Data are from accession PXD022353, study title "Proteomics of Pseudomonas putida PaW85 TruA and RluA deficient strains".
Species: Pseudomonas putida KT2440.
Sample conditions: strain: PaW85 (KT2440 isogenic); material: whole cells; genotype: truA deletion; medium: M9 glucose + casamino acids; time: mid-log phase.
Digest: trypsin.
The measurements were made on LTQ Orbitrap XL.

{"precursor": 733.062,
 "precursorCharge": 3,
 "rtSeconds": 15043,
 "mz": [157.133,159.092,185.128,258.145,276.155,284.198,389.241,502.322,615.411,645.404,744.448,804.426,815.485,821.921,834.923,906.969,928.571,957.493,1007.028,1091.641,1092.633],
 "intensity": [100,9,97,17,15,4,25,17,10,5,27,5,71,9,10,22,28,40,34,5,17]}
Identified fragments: a2 157.133, b2 185.128, y7 815.485, y18^2+ 957.493, y19^2+ 1007.028, y8 928.571, y6 744.448, y3 389.241, y17^2+ 906.969, y4 502.322, y2-H2O 258.145, y2 276.155, y5 615.411, y15^2+ 821.921, y9 1091.641, b3 284.198
Best hit: AIVTGITGQDGAYLAELLLEK with a sodium ion in place of a proton (+21.982 Da) (unlocalised)
Certainty: probable, 90%